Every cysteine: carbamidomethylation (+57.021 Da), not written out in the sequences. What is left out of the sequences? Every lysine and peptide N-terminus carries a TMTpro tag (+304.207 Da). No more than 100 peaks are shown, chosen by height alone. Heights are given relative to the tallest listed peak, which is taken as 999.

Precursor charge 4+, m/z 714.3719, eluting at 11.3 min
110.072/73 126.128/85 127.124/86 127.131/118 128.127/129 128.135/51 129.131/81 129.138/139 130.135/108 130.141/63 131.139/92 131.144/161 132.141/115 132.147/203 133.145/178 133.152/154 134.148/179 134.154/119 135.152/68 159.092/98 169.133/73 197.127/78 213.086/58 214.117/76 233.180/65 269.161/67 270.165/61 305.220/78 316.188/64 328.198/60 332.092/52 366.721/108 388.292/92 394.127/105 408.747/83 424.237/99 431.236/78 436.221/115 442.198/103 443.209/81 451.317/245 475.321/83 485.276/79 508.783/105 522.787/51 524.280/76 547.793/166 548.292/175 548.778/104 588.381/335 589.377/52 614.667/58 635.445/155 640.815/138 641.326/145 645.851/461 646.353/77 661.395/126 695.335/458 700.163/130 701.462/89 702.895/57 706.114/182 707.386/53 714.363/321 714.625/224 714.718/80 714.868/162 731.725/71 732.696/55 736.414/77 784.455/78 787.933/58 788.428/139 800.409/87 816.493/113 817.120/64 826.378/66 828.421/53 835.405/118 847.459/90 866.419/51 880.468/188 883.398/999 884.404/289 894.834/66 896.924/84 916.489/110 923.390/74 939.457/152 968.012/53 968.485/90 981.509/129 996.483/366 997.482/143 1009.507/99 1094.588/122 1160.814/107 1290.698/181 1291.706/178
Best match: SGMDMGIVNAGNLPVYDDIHK, very strong
Elemental formula: C112[13C]14H202N28[15N]4O38S2; Theoretical neutral mass: 2853.4650 Da; Precursor mass error: -2.3 ppm; Explained intensity: 56%; Bonds covered: 12 of 20; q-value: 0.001; From protein: Methionine synthase (MTR, Q99707); Residues: 605-625; Taxon: Homo sapiens; Residues the ladder does not order: S1-D4, N9-A10, G11-L13, P14-V15, Y16-D17
Identified fragments: 451.317 (y1), 588.381 (y2), 701.462 (y3), 816.493 (y4), 408.747 (y4++), 1094.588 (y6), 547.793 (y6++), 1290.698 (y8), 645.851 (y8++), 787.933 (y11++), 880.468 (y13++), 695.335 (b4), 826.378 (b5), 883.398 (b6), 996.483 (b7), 968.485 (a7), 394.127 (int(YDD)), 110.072 (H immonium), 126.128 (reporter ion), 127.124 (reporter ion), 127.131 (reporter ion), 128.127 (reporter ion), 128.135 (reporter ion), 129.131 (reporter ion), 129.138 (reporter ion), 130.135 (reporter ion), 130.141 (reporter ion), 131.139 (reporter ion), 131.144 (reporter ion), 132.141 (reporter ion), 132.147 (reporter ion), 133.145 (reporter ion), 133.152 (reporter ion), 134.148 (reporter ion), 134.154 (reporter ion), 135.152 (reporter ion), 548.292 (y6++ isotope), 646.353 (y8++ isotope), 884.404 (b6 isotope), 997.482 (b7 isotope), 1291.706 (y8 isotope)

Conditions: Species sampled: Homo sapiens. The sample: run type: fraction series; material: spinal cord tissue; extract: high-pH reversed-phase peptide fraction; fraction: 86. Proteolysis was carried out with trypsin. Which instrument and fragmentation? Orbitrap Astral and HCD.